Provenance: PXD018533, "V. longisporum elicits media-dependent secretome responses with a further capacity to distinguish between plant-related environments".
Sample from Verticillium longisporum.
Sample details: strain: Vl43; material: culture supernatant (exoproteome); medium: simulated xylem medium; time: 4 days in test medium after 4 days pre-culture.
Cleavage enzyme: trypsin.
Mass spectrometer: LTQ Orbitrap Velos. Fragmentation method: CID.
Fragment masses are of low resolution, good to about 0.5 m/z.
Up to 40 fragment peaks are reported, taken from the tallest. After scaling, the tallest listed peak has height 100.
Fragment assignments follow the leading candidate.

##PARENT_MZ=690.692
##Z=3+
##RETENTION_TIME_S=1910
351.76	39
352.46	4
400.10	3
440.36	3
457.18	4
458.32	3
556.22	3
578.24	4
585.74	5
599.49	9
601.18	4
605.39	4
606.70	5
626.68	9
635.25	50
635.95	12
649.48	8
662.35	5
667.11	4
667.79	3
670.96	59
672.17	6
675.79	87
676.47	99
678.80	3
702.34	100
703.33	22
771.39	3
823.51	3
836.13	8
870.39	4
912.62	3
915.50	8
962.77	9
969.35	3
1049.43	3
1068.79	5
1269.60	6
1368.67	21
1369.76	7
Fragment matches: 605.39 -> y6; 702.34 -> y7; 351.76 -> y7²⁺; 915.50 -> y10; 836.13 -> y17²⁺; 400.10 -> b4; 578.24 -> b11²⁺; 606.70 -> b12²⁺; 1269.60 -> b13; 635.25 -> b13²⁺; 1368.67 -> b14; 962.77 -> b20²⁺; 675.79 -> b14-H2O²⁺; 626.68 -> b13-H2O²⁺ or b13-NH3²⁺; 703.33 -> y7 isotope; 1369.76 -> b14 isotope
Peptide: GNEVVVVAHSYGGVPSSNAVK, probability 0.90
Explained intensity: 60% | Bonds covered: 7 of 20 | Precursor neutral mass: 2069.054 Da | Order taken from the database: G1-V4, V5-Y11, S16-V20